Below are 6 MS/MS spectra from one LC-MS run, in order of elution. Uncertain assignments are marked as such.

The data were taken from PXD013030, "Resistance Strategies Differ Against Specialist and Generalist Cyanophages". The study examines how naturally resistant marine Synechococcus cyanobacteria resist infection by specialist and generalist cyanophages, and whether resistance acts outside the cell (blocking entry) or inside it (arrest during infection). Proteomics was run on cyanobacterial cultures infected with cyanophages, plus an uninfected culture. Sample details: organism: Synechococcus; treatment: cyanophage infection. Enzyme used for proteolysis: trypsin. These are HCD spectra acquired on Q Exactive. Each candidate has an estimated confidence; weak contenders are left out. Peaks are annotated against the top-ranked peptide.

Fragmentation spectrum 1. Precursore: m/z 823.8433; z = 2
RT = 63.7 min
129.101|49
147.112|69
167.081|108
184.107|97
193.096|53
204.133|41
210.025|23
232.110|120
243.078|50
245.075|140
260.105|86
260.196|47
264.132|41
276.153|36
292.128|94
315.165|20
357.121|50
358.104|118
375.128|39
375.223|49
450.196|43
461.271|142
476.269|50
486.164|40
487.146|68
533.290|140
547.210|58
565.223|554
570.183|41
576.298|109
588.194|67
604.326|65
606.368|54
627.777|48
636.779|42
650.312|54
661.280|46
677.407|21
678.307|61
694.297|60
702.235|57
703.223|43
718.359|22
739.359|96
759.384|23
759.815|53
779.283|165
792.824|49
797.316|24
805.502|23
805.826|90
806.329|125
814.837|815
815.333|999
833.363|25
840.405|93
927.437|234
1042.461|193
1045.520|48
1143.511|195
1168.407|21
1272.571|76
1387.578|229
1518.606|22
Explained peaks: y1 +K = 147.112 | y2 +E = 276.153 | y3 +K(cam) = 461.271 | y4 +D = 576.298 | y5 +Y = 739.359 | y6 +T = 840.405 | y7 +S = 927.437 | y8 +D = 1042.461 | y9 +T = 1143.511 | y10 +E = 1272.571 | y10(2+) = 636.779 | y11 +D = 1387.578 | y11(2+) = 694.297 | y12 +M = 1518.606 | y12(2+) = 759.815 | b2 +QM = 260.105 | b3 +D = 375.128 | y1-18 = 129.101 | y10-18(2+) = 627.777 | b2-17 = 243.078 | b3-18 = 357.121 | b3-17 = 358.104 | b4-18 = 486.164 | b4-17 = 487.146 | b5-17 = 588.194 | b6-18 = 702.235 | b6-17 = 703.223 | b10-18 = 1168.407 | a2 = 232.110 | precursor-18(2+) = 814.837 | precursor-17(2+) = 815.333 | internal-DE = 245.075 | internal-K(cam)E = 315.165
Best match: QMDETDSTYDK(cam)EK 0.55; else QMDETDSTYDKE(cam)K 0.15; else something unlisted 0.30

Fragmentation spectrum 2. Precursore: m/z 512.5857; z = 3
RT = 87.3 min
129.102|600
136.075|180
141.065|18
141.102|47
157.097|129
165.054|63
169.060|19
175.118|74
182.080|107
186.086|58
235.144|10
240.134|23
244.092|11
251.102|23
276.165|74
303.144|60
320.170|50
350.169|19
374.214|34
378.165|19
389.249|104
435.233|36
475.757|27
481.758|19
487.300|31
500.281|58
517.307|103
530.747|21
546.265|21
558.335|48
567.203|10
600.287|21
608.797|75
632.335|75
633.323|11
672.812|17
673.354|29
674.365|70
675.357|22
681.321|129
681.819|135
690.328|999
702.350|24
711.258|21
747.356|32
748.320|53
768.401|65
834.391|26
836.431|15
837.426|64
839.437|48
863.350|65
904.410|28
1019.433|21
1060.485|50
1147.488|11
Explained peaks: y1 +R = 175.118 | y2 +T = 276.165 | y3 +L = 389.249 | y4 +Q = 517.307 | y5 +D = 632.335 | y6 +D = 747.356 | b8 = 904.410 | b9 +D = 1019.433 | b10 +Q = 1147.488 | b12(2+) +LT = 681.321 | y4-17 = 500.281 | immonium Y = 136.075 | b12(2+)+i = 681.819
Best match: GLYKPS(fo)DDDQLTR 0.50; else (fo)-GLYKPSDDDQLTR 0.25; else GLYK(fo)PSDDDQLTR 0.05; else something unlisted 0.20

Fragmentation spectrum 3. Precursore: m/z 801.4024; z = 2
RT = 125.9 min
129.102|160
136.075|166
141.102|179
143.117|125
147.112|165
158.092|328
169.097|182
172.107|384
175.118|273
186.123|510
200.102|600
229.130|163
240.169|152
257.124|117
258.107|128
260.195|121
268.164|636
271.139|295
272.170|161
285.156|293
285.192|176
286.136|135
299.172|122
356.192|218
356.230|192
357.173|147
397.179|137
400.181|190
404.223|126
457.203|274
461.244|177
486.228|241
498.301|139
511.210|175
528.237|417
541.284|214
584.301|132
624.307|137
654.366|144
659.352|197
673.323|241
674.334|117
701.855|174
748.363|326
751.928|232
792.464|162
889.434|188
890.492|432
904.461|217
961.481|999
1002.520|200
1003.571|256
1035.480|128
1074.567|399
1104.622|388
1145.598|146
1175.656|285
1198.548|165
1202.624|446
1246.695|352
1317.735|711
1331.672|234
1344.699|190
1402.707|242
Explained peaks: y1 +R = 175.118 | y4 +TGA = 404.223 | y5 +H = 541.284 | y6 +I = 654.366 | y8 +SY = 904.461 | y9 +G = 961.481 | y10 +I = 1074.567 | y11 +A = 1145.598 | y12 +G = 1202.624 | y13 +E = 1331.672 | y14 +A = 1402.707 | y14(2+) = 701.855 | b2 +(cam)-AA = 200.102 | b3 +A = 271.139 | b4 +E = 400.181 | b5 +G = 457.203 | b6 +A = 528.237 | y1-17 = 158.092 | y2-17 = 229.130 | a2 = 172.107 | internal-AEG = 258.107 | internal-GAIG = 299.172 | immonium Y = 136.075
Best match: (cam)-AAAEGAIGSYIHTGAR 0.70; else something unlisted 0.30

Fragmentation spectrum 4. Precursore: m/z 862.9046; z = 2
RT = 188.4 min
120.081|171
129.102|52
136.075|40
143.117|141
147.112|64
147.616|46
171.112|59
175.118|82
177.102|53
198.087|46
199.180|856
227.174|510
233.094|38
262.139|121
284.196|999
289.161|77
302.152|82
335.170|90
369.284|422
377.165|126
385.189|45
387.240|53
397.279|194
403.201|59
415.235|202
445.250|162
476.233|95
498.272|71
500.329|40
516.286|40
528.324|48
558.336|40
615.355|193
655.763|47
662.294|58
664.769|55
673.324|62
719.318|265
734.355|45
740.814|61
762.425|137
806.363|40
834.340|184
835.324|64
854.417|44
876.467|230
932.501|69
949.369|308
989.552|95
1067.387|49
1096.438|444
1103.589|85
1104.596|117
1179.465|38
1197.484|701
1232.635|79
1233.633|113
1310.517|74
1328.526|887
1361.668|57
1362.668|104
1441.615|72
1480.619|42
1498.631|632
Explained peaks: none
Best match: not identified

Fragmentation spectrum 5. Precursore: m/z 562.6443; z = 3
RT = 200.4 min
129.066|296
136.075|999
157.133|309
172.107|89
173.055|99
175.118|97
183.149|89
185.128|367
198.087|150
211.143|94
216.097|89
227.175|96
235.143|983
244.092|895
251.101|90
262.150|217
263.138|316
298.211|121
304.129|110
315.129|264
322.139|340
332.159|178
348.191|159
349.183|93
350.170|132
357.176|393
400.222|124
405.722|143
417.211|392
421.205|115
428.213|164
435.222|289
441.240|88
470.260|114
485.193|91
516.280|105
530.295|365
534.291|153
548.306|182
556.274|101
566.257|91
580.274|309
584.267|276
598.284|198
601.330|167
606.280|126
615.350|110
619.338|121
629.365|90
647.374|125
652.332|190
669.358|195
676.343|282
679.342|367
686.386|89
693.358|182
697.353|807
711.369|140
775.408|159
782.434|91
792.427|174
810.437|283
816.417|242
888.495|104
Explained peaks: y1 +R = 175.118 | y6 = 676.343 | y7 +V = 775.408 | y8 +L = 888.495 | b8 = 697.353 | b8-18 = 679.342
Best match: VQAAGAQAVLVGEALMR with an M+2 precursor 0.70; else something unlisted 0.30

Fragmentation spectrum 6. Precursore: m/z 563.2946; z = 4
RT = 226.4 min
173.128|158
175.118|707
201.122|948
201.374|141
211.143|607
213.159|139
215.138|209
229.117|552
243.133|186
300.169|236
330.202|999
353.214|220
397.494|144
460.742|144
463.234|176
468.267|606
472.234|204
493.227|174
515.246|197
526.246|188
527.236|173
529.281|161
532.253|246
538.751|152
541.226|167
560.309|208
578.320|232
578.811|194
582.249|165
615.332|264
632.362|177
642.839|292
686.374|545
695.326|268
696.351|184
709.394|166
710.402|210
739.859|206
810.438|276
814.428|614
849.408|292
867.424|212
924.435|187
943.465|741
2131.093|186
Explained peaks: none
Best match: unidentified